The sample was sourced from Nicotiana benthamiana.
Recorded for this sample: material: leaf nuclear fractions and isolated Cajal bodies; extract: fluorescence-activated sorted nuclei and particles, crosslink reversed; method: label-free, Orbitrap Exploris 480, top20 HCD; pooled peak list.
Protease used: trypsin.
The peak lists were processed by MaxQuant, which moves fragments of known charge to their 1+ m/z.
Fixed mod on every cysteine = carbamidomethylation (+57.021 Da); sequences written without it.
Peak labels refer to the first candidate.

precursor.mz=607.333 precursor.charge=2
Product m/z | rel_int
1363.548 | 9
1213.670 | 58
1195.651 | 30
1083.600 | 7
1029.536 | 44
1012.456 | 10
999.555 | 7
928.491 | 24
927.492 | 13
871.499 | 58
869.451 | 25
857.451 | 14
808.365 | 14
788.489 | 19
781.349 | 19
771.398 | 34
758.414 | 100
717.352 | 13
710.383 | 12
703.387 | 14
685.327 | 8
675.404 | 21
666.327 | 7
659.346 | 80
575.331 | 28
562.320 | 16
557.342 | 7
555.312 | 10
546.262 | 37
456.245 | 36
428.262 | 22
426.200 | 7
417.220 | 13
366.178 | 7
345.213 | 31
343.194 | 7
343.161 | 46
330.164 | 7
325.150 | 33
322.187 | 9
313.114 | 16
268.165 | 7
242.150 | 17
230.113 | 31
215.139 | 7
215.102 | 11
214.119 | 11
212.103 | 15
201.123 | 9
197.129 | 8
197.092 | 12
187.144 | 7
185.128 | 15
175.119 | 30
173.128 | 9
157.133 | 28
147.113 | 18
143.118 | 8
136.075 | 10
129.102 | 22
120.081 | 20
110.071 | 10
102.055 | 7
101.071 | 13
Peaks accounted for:
* 147.113 = y1 +K
* 345.213 = y3 +PT
* 710.383 = y6 +HLD
* 857.451 = y7 +F
* 928.491 = y8 +A
* 1029.536 = y9 +T
* 185.128 = b2 +AL
* 869.451 = b8
* 129.102 = y1-H2O
* 555.312 = y5-H2O
* 268.165 = b3-H2O
* 157.133 = a2
* 110.071 = Imm-H
* 120.081 = Imm-F
Shortlist:
* ALTAFHLDPTK (prob. 99%)
Intensity explained: 22% | Bond coverage: 6 of 10 | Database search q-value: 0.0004 | Neutral mass: 1212.651 Da | Order not fixed by the main ion series: A1-L2, H6-D8, P9-T10